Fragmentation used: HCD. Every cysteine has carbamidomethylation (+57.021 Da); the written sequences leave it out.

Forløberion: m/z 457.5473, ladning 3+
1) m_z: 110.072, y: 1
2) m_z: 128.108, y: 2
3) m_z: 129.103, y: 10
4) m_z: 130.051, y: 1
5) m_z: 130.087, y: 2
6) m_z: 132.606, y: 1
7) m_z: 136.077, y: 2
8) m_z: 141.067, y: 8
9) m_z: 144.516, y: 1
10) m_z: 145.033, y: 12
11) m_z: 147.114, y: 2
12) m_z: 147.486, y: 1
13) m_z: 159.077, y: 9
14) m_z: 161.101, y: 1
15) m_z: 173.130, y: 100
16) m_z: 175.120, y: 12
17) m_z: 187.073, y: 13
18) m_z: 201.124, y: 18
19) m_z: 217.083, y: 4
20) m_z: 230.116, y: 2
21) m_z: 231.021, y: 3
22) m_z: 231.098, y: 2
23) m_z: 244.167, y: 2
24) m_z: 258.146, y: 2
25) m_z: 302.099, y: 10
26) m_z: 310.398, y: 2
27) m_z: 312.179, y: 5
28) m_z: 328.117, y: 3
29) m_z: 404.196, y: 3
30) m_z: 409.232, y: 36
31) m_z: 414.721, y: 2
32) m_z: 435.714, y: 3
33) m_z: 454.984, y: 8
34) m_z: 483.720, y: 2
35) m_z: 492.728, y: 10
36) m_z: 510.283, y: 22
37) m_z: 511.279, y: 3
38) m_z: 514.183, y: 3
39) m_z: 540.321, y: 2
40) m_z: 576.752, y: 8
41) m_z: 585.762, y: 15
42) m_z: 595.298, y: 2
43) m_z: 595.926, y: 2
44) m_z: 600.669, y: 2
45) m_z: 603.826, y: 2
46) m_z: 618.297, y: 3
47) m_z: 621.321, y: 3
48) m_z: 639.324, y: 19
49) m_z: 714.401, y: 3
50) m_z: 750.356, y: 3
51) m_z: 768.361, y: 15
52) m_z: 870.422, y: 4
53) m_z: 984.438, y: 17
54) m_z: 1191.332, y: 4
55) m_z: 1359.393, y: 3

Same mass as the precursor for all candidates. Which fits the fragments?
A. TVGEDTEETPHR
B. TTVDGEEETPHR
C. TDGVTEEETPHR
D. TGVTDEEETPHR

A: TVGEDTEETPHR. Ion types: b and y; matched: 11 for A, 6 for B, 7 for C and 8 for D.

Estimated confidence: high
Annotated peaks:
| m/z | ion |
|---|---|
| 175.12 | y1 |
| 312.18 | y2 |
| 409.23 | y3 |
| 510.28 | y4 |
| 639.32 | y5 |
| 768.36 | y6 |
| 984.44 | y8 |
| 492.73 | y8 2+ |
| 585.76 | y10 2+ |
| 201.12 | b2 |
| 258.15 | b3 |
| 621.32 | y5-H2O |
| 750.36 | y6-H2O |
| 483.72 | y8-H2O 2+ |
| 576.75 | y10-H2O 2+ |
| 173.13 | a2 |
| 159.08 | int GE-CO |
| 187.07 | int GE |
| 217.08 | int DT |
| 231.10 | int TE |
| 302.10 | int GED |
| 110.07 | immonium H |